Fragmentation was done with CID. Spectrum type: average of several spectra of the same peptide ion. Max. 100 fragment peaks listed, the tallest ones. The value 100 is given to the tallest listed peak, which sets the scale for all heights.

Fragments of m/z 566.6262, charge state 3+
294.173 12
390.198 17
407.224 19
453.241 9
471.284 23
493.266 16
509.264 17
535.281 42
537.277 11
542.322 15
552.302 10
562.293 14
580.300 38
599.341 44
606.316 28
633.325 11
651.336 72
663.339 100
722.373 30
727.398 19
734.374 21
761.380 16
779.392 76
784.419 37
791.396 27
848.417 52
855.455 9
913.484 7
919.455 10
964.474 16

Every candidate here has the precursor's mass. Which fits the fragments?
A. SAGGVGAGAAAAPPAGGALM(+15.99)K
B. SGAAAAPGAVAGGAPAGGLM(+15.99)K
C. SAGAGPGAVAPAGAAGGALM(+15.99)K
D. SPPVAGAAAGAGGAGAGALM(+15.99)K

D, peptide SPPVAGAAAGAGGAGAGALM(+15.99)K.

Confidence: 0.99
Identified fragments: y3 407.224 | y5 535.281 | y6 606.316 | y7 663.339 | y8 734.374 | y9 791.396 | y10 848.417 | y11 919.455 | b6 509.264 | b7 580.300 | b8 651.336 | b9 722.373 | b10 779.392 | b13 964.474 | y3-17 390.198 | y5-64 471.284 | y6-64 542.322 | y7-64 599.341 | y9-64 727.398 | y10-64 784.419 | y11-64 855.455 | b7-18 562.293 | b8-18 633.325 | b10-18 761.380 | a7 552.302 | PPV internal 294.173 | PPVAGA internal 493.266